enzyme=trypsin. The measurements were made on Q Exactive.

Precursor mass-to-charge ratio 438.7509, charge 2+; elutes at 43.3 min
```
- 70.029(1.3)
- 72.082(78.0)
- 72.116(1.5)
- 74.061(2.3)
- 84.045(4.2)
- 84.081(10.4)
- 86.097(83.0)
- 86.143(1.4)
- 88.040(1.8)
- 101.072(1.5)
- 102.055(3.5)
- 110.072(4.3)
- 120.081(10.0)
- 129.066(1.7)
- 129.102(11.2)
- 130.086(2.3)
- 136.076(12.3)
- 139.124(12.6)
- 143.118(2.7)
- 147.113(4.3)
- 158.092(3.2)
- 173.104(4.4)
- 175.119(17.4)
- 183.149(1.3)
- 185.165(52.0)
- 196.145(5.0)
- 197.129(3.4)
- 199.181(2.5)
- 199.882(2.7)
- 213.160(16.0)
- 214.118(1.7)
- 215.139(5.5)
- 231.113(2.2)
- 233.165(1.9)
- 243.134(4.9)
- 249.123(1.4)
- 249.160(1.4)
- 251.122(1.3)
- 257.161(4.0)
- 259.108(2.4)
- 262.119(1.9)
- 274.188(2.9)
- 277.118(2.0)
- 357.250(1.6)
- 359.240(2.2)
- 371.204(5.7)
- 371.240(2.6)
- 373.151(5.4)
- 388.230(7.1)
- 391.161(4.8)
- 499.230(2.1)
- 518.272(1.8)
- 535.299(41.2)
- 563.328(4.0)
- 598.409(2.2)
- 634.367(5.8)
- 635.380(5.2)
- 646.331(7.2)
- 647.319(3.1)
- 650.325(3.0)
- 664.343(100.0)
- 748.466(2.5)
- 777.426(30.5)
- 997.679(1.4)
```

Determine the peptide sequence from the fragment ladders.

Given a precursor m/z of 438.7509 and a charge of 2+, the neutral mass equals 875.487 Da.

y ions read from the C-terminal end; the starting point is water plus a proton (19.018):
y1 175.119: +156.101 = R
y2 274.188: +99.069 = V
y3 388.230: +114.042 = N
y4 535.299: +147.069 = F
y5 664.343: +129.044 = E
y6 777.426: +113.083 = L/I
From: last y ion; to: whole peptide (MH+); difference: 99.07 = V

The matched peptide reads VLEFNVR and has a calculated mass of 875.487 Da. Caveat: nothing in these steps tells L from I.

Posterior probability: 99%
Fragment matches: 72.082 (imm V); 84.045 (imm E-H2O); 86.097 (imm L/I); 102.055 (imm E); 120.081 (imm F); 158.092 (y1-NH3); 175.119 (y1); 185.165 (a2); 213.160 (b2); 214.118 (int NV); 215.139 (int LE-CO); 243.134 (int LE); 249.123 (int EF-CO); 257.161 (y2-NH3); 259.108 (int EF-H2O); 262.119 (int FN); 274.188 (y2); 277.118 (int EF); 371.204 (y3-NH3); 373.151 (int EFN-H2O); 388.230 (y3); 391.161 (int EFN); 518.272 (y4-NH3); 535.299 (y4); 646.331 (y5-H2O); 647.319 (y5-NH3); 664.343 (y5); 777.426 (y6)